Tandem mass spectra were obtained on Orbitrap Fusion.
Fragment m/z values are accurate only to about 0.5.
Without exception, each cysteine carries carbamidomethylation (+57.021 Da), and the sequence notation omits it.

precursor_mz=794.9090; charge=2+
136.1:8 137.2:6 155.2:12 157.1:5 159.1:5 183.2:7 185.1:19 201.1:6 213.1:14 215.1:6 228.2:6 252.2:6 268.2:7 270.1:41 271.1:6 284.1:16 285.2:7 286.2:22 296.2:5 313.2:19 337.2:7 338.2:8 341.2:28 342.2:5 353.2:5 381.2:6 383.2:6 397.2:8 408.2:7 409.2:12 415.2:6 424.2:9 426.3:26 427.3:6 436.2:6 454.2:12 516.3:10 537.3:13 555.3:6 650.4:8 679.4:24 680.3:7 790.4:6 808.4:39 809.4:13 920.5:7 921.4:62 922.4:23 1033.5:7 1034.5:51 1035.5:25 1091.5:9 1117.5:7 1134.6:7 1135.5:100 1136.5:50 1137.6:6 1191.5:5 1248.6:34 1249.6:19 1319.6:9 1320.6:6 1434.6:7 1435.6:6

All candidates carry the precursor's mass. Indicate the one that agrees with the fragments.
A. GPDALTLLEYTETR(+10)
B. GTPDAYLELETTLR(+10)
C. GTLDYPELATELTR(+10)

Selected: A, GPDALTLLEYTETR(+10). Ion matches (b and y): 17 for A, 3 for B and 3 for C.

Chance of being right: 99%
Marked peaks:
  136.1 Imm-Y
  155.2 b2+
  185.1 y1+
  252.2 b3-H2O+
  268.2 y2-H2O+
  270.1 b3+
  286.2 y2+
  313.2 a4+
  341.2 b4+
  397.2 y3-H2O+
  415.2 y3+
  426.3 a5+
  436.2 b5-H2O+
  454.2 b5+
  516.3 y4+
  537.3 b6-H2O+
  555.3 b6+
  650.4 b7-H2O+
  679.4 y5+
  680.3 y5+ iso1
  790.4 y6-H2O+
  808.4 y6+
  809.4 y6+ iso1
  921.4 y7+
  922.4 y7+ iso1
  1034.5 y8+
  1035.5 y8+ iso1
  1117.5 y9-H2O+
  1135.5 y9+
  1136.5 y9+ iso1
  1248.6 y10+
  1249.6 y10+ iso1
  1319.6 y11+
  1320.6 y11+ iso1
  1434.6 y12+
  1435.6 y12+ iso1